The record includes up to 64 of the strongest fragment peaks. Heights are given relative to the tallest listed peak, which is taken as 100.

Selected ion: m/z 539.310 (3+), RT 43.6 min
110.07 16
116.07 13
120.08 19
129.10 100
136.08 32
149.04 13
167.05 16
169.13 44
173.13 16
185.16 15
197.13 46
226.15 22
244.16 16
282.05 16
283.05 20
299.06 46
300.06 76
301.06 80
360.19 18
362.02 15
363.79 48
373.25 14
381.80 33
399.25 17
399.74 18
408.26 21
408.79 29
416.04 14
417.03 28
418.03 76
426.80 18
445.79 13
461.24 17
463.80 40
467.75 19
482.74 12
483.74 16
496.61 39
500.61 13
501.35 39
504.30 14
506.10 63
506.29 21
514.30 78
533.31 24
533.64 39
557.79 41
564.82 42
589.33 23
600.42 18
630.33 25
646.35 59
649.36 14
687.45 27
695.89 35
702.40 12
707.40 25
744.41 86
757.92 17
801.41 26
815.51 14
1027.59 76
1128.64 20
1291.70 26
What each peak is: y3 373.25, y4 501.35, y5 600.42, y6 687.45, y7 815.51, y7(2+) 408.26, y9 1027.59, y9(2+) 514.30, y10 1128.64, y10(2+) 564.82, y11 1291.70, y11(2+) 646.35, y12(2+) 695.89, y13(2+) 744.41, y13(3+) 496.61, b2 226.15, b5 589.33, b7 801.41, y7-H2O(2+) 399.25, y7-NH3(2+) 399.74, prec-H2O(3+) 533.31, prec-NH3(3+) 533.64, internal PVY 360.19, internal PVYT 461.24, imm Y 136.08
Proposed peptide: KPVYTPDQSVKVRV
ID confidence: confident
Runners-up: none
Modifications: none
Explained intensity: 42%
Protein: Complement C5 (C5, P01031)
Observed mass: 1614.908 Da

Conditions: The sample was sourced from Homo sapiens. Enzyme: none (no digestion step). Acquisition details: instrument LTQ Orbitrap, fragmentation HCD.